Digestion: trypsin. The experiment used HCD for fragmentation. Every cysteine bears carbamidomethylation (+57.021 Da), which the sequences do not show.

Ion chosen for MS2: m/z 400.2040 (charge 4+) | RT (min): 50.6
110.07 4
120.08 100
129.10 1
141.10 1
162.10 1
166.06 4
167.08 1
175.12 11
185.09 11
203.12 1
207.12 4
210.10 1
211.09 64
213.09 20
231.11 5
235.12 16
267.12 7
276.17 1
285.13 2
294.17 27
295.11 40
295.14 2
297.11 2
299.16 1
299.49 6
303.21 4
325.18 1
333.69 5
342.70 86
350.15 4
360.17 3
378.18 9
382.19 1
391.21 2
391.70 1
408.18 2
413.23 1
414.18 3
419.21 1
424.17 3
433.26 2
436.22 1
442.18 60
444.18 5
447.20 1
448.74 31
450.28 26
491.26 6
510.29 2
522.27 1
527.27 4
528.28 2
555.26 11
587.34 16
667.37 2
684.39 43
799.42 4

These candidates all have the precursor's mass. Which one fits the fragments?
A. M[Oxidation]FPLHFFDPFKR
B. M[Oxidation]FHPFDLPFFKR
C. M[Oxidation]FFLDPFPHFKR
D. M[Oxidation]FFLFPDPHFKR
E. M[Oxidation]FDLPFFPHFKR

D

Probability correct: 99%
Annotated peaks:
110.07: imm. H
120.08: imm. F
175.12: y1
185.09: internal PD-CO
207.12: internal PH-CO
213.09: internal PD
231.11: b2-CH4SO
235.12: internal PH
267.12: a2
276.17: internal FK
285.13: internal HF
294.17: y4^2
295.11: b2
295.14: internal FF
299.49: y7^3
303.21: y2
342.70: y5^2
378.18: b3-CH4SO
382.19: internal PHF
391.21: y6-H2O^2
413.23: internal HFK
414.18: a3
424.17: b3-H2O
433.26: y3-NH3
442.18: b3
447.20: internal PDPH
448.74: y7^2
450.28: y3
491.26: b4-CH4SO
522.27: y8^2
527.27: a4
555.26: b4
587.34: y4
667.37: y5-NH3
684.39: y5
799.42: y6